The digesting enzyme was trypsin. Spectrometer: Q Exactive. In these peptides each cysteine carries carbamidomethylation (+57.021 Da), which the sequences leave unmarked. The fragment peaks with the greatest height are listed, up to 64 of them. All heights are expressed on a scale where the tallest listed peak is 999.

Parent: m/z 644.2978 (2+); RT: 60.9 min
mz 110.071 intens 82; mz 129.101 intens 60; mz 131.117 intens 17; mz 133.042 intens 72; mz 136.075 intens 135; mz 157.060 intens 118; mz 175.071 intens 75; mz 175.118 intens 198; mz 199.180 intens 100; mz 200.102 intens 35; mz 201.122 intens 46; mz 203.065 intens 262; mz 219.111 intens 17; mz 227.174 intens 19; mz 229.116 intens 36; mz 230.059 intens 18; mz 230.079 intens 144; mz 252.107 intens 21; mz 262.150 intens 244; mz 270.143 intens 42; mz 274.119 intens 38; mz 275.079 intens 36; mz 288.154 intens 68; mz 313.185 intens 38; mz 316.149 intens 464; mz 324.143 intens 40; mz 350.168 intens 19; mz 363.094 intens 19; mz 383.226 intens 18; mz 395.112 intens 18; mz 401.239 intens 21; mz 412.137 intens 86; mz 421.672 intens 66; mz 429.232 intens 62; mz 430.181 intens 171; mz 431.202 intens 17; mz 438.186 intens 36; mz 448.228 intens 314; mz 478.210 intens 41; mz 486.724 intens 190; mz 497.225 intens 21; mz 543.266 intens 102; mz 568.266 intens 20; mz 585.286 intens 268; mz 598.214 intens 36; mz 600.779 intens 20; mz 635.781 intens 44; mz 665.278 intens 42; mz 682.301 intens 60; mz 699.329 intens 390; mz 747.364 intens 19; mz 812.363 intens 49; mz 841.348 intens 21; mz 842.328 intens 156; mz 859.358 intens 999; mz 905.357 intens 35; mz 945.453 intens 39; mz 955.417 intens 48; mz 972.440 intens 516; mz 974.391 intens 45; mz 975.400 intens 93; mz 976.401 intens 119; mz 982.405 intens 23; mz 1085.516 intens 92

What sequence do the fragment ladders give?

The neutral mass of the precursor (m/z 644.2978, 2+) is 1286.581 Da.

y fragments, read from the C-terminus, starting with one water and one proton (19.018):
y1 175.118: +156.100 = R
y2 262.150: +87.032 = S
y3 448.228: +186.078 = W
y4 585.286: +137.058 = H
y5 699.329: +114.043 = N
y6 859.358: +160.029 = C(+57.02)
y7 972.440: +113.082 = L/I
y8 1085.516: +113.076 = L/I
What is left from the last y ion to MH+: 202.07 = possibly A + M, or D + S

Start at 1.007 (a proton) and follow the b series from the N-terminus:
b2 203.065: +202.058 = possibly A + M, or D + S
b3 316.149: +113.084 = L/I
b4 429.232: +113.083 = L/I

So far the sequence reads <202.058>LLCNHWSR, with masses in place of the unread parts. Leu and Ile weigh the same, so both are written L.

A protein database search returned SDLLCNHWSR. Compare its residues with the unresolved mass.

202.058 Da is SD, whose residues add up to 202.059.
The whole peptide comes to 1286.583 Da, against 1286.581 measured.

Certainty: 99%
Fragment ions:
859.358  y6
972.440  y7
316.149  b3
699.329  y5
448.228  y3
585.286  y4
203.065  b2
262.150  y2
175.118  y1
486.724  y7 2+
430.181  y6 2+
842.328  y6-NH3
543.266  y8 2+
199.180  internal-LL-CO
1085.516  y8
412.137  internal-CNH
110.071  immonium H
175.071  a2
133.042  immonium C(cam)
288.154  a3
421.672  y6-NH3 2+
429.232  b4
682.301  y5-NH3
955.417  y7-NH3
201.122  internal-DL-CO
635.781  precursor-NH3 2+
478.210  y7-NH3 2+
324.143  internal-HW
274.119  internal-LC
438.186  internal-NHW
275.079  internal-CN
598.214  internal-CNHW
229.116  internal-DL
841.348  y6-H2O
401.239  a4
252.107  internal-NH
600.779  y9 2+
227.174  internal-LL
350.168  y5 2+
431.202  y3-NH3